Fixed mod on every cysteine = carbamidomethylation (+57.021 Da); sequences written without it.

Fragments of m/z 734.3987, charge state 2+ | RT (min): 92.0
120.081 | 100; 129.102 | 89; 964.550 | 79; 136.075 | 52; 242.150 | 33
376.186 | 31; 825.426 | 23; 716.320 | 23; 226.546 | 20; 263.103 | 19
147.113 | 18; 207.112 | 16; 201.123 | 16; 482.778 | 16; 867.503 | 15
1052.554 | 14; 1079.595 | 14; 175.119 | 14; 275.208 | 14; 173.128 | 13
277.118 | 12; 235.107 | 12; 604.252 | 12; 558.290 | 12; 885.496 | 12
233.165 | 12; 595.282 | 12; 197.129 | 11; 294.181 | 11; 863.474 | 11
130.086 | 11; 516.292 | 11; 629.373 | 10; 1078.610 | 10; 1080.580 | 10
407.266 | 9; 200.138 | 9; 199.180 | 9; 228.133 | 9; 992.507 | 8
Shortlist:
#1 GAIFDPPVIFYTK [99%]
Modifications: none; Precursor error: +1.3 ppm; Intensity explained: 62%; Bond coverage: 5 of 12; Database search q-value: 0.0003; Protein match: Phosphoenolpyruvate carboxykinase (Ferpe_0968, H9UC35); Position in protein: 190-202; Organism: Fervidobacterium pennivorans; Neutral mass: 1466.783 Da; Termini: one end was not made by the enzyme; Stretches of unproven order: G1-I3, F4-D5, P7-I9, F10-T12
Assigned peaks: 120.081 -> immonium F | 129.102 -> y1-H2O | 130.086 -> y1-NH3 | 136.075 -> immonium Y | 147.113 -> y1 | 197.129 -> int(PV) | 235.107 -> int(FD-CO) | 242.150 -> b3 | 263.103 -> int(FD) | 294.181 -> int(PPV) | 376.186 -> int(IFD) | 407.266 -> int(PPVI) | 482.778 -> y8++ | 558.290 -> y4 | 867.503 -> y7 | 964.550 -> y8

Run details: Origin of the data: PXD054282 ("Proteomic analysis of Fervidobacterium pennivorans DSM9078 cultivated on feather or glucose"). Sample from Fervidobacterium pennivorans DSM 9078. Experimental condition: strain: DSM 9078; genome: CP003260. Digestion: trypsin. The mass spectrometer was Orbitrap Exploris 480.